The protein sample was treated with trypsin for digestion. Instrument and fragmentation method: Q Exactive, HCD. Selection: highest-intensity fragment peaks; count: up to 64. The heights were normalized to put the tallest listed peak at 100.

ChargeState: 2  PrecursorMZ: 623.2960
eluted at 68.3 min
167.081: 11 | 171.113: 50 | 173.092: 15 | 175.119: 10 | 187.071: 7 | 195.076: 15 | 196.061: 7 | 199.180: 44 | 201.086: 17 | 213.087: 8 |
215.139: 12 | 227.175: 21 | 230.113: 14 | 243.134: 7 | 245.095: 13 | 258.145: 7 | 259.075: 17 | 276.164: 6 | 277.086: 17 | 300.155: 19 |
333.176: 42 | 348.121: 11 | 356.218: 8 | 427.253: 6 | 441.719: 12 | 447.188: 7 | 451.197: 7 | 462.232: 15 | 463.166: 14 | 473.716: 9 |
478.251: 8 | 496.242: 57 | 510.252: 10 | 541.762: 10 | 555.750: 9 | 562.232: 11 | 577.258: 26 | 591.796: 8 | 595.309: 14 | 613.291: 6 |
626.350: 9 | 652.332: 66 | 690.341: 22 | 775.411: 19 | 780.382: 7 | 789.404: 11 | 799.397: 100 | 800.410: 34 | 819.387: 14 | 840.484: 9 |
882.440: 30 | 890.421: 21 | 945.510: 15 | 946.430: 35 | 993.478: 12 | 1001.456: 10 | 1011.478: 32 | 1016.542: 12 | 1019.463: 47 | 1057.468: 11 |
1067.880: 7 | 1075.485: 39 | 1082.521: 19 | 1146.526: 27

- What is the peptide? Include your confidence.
  VAEM[Oxidation]FGVYGEK - very strong, 99%

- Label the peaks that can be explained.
  333.18  y3 +GEK
496.24  y4 +Y
595.31  y5 +V
652.33  y6 +G
799.40  y7 +F
946.43  y8 +M[Oxidation]
473.72  y8(2+)
1075.49  y9 +E
1146.53  y10 +A
171.11  b2 +VA
300.16  b3 +E
447.19  b4 +M[Oxidation]
258.15  y2-H2O
882.44  y8-CH4SO
441.72  y8-CH4SO(2+)
1011.48  y9-CH4SO
1057.47  y9-H2O
1082.52  y10-CH4SO
348.12  internal-AEM[Oxidation]